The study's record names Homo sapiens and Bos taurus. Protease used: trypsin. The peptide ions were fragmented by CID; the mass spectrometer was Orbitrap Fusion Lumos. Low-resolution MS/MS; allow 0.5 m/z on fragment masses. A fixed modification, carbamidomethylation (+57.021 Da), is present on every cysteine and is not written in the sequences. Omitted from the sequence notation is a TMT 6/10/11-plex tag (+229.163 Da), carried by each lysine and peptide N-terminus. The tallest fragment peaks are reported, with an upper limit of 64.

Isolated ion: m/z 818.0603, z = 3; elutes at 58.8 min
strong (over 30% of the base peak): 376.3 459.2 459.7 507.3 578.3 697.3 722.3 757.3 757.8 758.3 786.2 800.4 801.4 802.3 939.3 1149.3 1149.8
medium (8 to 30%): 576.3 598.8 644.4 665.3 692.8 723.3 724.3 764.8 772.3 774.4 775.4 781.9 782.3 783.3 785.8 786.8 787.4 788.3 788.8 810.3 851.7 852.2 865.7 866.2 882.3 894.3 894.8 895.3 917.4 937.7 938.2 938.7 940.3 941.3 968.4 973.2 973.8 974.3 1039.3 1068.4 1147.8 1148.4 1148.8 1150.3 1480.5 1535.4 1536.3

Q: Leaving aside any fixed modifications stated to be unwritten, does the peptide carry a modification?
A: No, there is none to report.

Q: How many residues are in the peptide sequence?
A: It has 15 residues.

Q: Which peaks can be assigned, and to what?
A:
- 376.3: y1+
- 507.3: y2+
- 578.3: y3+
- 665.3: y4+
- 722.3: y5+
- 882.3: y6+
- 939.3: y7+
- 1068.4: y8+
- 917.4: b4+
- 459.2: b4++
- 692.8: b7++
- 757.3: b8++
- 786.2: b9++
- 866.2: b10++
- 894.8: b11++
- 938.2: b12++
- 973.2: b13++
- 1039.3: b14++
- 774.4: a3+
- 723.3: y5+ M+1
- 940.3: y7+ M+1

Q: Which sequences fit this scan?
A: KSQDFCCEGCGSAMK (prob. 0.99)

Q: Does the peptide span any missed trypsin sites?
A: 1 missed, following K1.